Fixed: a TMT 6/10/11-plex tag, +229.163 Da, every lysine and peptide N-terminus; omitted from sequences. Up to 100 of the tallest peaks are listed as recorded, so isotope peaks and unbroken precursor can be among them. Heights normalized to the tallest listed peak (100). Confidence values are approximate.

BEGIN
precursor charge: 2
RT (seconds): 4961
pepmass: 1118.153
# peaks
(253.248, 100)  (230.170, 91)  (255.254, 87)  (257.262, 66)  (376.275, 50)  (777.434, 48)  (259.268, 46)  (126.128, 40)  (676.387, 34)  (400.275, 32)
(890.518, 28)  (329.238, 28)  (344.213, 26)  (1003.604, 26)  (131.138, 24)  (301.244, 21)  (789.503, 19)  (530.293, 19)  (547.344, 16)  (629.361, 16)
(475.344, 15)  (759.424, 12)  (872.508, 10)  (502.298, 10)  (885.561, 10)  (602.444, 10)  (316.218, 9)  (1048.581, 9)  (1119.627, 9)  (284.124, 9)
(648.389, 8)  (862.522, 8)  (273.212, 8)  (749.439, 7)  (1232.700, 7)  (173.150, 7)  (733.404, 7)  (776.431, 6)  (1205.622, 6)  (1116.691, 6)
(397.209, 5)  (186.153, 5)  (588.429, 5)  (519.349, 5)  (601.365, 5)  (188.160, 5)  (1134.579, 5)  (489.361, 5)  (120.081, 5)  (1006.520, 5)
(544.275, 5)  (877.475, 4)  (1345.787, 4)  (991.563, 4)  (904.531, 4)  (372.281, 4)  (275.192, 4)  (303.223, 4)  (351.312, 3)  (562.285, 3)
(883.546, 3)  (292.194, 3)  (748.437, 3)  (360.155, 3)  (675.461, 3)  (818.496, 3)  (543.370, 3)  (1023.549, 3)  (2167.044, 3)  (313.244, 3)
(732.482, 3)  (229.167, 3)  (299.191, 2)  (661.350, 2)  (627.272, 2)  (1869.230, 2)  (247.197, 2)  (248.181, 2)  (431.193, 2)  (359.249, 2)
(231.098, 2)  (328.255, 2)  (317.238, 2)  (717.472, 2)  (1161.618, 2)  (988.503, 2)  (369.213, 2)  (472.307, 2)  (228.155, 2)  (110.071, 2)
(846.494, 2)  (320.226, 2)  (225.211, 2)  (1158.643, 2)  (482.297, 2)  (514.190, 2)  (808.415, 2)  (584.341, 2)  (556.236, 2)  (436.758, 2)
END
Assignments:
120.081 Imm-F
126.128 tag reporter
131.138 tag reporter
230.170 tag ion
301.244 a1+
329.238 b1+
359.249 y1-NH3+
372.281 a2+
376.275 y1+
400.275 b2+
475.344 y2+
519.349 a3+
547.344 b3+
588.429 y3+
648.389 a4+
675.461 y4+
676.387 b4+
732.482 y5+
749.439 a5+
759.424 b5-H2O+
777.434 b5+
789.503 y6+
862.522 a6+
872.508 b6-H2O+
890.518 b6+
904.531 y7+
991.563 y8+
1003.604 b7+
1048.581 y9+
1232.700 y11+
1345.787 y12+
Match: VAFETIILAGSDGGSIVK (high)
Mods: only the fixed ones; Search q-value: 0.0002; Neutral mass: 2234.291 Da

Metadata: This one is from Lathyrus oleraceus subsp. oleraceus. The proteins had been digested by trypsin. Source instrument: Q Exactive.